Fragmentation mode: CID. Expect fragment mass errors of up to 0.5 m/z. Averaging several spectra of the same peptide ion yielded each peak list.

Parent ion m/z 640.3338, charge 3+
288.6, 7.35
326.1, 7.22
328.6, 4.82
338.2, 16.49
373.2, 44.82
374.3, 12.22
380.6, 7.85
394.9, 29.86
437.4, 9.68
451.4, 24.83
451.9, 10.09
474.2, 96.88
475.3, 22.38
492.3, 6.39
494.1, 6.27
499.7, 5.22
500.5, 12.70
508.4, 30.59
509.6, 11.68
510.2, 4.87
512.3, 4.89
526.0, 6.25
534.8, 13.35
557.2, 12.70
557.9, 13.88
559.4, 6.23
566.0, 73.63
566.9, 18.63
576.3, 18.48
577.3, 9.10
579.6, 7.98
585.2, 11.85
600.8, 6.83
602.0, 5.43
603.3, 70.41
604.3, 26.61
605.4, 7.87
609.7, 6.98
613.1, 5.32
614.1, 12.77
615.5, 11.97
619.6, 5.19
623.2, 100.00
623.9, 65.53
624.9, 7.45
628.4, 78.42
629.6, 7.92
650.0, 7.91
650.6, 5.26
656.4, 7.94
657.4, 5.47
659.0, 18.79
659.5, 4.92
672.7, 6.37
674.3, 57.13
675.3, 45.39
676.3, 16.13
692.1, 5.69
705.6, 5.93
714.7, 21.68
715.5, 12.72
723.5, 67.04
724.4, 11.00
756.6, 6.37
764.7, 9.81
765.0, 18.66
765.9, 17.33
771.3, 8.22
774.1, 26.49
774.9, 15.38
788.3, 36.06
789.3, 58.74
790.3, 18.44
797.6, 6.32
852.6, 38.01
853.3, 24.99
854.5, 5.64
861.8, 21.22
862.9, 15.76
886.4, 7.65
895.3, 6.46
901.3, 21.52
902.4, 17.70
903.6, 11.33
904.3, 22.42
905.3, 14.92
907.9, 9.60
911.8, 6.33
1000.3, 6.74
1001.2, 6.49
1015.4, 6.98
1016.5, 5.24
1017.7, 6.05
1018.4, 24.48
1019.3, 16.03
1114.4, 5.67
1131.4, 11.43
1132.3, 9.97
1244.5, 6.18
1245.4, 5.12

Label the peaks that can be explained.
288.6: b5++ | 326.1: b3 | 373.2: y3 | 374.3: y3 M+1 | 394.9: b7++ | 451.4: b8++ | 474.2: y4 | 475.3: y4 M+1 | 508.4: b9++ | 566.0: b10++ or y10++ | 576.3: b5 | 577.3: b5 M+1 | 585.2: y5-H2O | 603.3: y5 | 604.3: y5 M+1 | 623.2: b11++ or y11++ | 659.0: b12++ | 674.3: y6 | 723.5: b13++ | 765.0: b14-H2O++ | 771.3: y7-H2O | 774.1: b14++ | 788.3: b7 or y14-H2O++ | 789.3: y7 | 790.3: y7 M+1 | 797.6: y14++ | 861.8: y15++ | 904.3: y8 | 905.3: y8 M+1 | 1018.4: y9 | 1019.3: y9 M+1 | 1114.4: y10-NH3 | 1131.4: y10 | 1132.3: y10 M+1 | 1244.5: y11 | 1245.4: y11 M+1

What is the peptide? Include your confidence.
- PVELHVLLNDDAETPTR: 0.99

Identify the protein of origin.
Glutaredoxin 2 (grxB, P0AC59), residues 25 to 41.